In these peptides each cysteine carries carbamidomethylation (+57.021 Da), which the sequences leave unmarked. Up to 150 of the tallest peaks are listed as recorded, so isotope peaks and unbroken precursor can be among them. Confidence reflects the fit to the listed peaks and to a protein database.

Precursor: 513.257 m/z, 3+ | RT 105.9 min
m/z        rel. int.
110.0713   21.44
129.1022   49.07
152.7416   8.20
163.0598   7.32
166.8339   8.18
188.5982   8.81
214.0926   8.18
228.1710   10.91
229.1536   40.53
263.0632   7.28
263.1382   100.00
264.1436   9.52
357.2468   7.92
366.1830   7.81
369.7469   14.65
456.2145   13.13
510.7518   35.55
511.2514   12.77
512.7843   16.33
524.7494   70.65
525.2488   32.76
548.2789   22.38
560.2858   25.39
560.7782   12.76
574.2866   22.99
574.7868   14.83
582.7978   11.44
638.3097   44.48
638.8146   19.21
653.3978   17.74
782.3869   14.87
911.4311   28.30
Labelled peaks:
m/z 263.1382: y2
m/z 548.2789: b4
m/z 782.3869: b6
m/z 911.4311: b7
m/z 456.2145: b7 2+
m/z 524.7494: b8 2+
m/z 574.2866: b9 2+
m/z 638.3097: b10 2+
m/z 110.0713: Imm-H
m/z 264.1436: y2 isotope
m/z 525.2488: b8 2+ isotope
m/z 574.7868: b9 2+ isotope
m/z 638.8146: b10 2+ isotope
Best candidate: RYEVPHEHVQPF (0.99)
Chemical formula: C71H100N20O19 | Matched intensity: 57% | Bonds covered: 6 of 11 | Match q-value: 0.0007 | Termini: one end was not made by the enzyme

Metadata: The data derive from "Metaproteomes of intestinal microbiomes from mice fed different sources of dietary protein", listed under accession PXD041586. The proteins underwent trypsin digestion. MS/MS on Q Exactive HF, fragmentation by HCD.